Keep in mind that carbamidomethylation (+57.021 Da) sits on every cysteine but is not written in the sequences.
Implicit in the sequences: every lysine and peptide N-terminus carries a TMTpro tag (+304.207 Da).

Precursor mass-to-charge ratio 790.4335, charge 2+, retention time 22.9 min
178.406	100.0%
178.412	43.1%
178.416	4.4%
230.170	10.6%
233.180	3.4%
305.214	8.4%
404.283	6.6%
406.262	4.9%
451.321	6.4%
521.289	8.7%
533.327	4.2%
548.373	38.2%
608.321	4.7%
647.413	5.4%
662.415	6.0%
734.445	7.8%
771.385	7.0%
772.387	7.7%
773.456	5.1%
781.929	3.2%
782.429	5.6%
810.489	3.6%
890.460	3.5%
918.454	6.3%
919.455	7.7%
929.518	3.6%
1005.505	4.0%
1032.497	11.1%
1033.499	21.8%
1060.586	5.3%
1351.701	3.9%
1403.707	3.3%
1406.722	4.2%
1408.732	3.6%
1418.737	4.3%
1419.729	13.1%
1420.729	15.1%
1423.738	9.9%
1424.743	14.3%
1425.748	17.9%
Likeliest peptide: TDSYFNPK
Assignment confidence: 99%
Chemical formula: C60[13C]14H112N12[15N]4O21
Precursor mass error: -0.9 ppm
Backbone bonds with an ion: 7 of 7
Protein match: tRNA (guanine(27)-N(2))-dimethyltransferase (TRMT1L, Q7Z2T5)
Protein positions: 248-255
What each peak is: 305.214 (cleaved tag) | 406.262 (b1) | 451.321 (y1) | 521.289 (b2) | 548.373 (y2) | 608.321 (b3) | 662.415 (y3) | 771.385 (b4) | 781.929 (parent-NH3(2+)) | 782.429 (parent-NH3(2+) isotope) | 890.460 (a5) | 918.454 (b5) | 1032.497 (b6)

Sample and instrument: This sample is of Homo sapiens origin. Sample details: strain: HCT116; material: cell lysate; extract: soluble fraction after 48-58 °C heat gradient; multiplexed treatments: water control, O-acetyl-ADP-ribose, ADP-ribose, nicotinamide, NAD, AMP (1 mM each). The protease used was trypsin. Instrument: Orbitrap Fusion Lumos (fragmentation by HCD).